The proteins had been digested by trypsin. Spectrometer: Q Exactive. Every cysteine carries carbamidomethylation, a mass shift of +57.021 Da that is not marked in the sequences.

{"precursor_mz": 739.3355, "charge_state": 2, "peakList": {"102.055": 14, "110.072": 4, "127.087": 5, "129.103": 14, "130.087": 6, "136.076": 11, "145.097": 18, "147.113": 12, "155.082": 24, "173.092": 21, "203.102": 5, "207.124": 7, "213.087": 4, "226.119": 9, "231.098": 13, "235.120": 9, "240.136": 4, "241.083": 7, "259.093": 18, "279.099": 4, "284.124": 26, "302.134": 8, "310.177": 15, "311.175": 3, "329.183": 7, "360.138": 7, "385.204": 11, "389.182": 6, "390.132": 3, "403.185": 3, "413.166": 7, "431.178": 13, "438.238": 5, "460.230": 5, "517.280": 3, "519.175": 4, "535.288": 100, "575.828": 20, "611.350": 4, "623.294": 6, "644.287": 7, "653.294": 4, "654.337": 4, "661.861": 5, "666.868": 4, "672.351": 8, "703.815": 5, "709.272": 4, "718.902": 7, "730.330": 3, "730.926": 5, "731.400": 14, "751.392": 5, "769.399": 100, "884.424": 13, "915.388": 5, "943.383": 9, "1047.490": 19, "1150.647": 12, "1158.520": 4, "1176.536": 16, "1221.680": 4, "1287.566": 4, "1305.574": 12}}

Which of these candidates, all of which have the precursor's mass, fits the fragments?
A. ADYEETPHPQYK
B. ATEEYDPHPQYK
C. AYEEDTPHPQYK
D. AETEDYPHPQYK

It is B, ATEEYDPHPQYK. Matched b and y ions stand at 10 for A, 18 for B, 10 for C and 14 for D.

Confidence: secure, 99%
Annotated peaks: {"147.113": "y1", "310.177": "y2", "438.238": "y3", "535.288": "y4", "672.351": "y5", "769.399": "y6", "385.204": "y6++", "884.424": "y7", "1047.490": "y8", "1176.536": "y9", "1305.574": "y10", "653.294": "y10++", "703.815": "y11++", "173.092": "b2", "302.134": "b3", "431.178": "b4", "709.272": "b6", "943.383": "b8", "129.103": "y1-H2O", "130.087": "y1-NH3", "517.280": "y4-H2O", "1158.520": "y9-H2O", "1287.566": "y10-H2O", "644.287": "y10-H2O++", "155.082": "b2-H2O", "284.124": "b3-H2O", "413.166": "b4-H2O", "145.097": "a2", "403.185": "a4", "915.388": "a8", "730.330": "p-H2O++", "203.102": "TE-CO internal", "207.124": "PH-CO internal", "213.087": "DP internal", "226.119": "PQ internal", "231.098": "TE internal", "235.120": "PH internal", "241.083": "EE-H2O internal", "259.093": "EE internal", "279.099": "YD internal", "360.138": "TEE internal", "389.182": "PQY internal", "460.230": "PHPQ internal", "623.294": "PHPQY internal", "102.055": "imm E", "110.072": "imm H", "136.076": "imm Y"}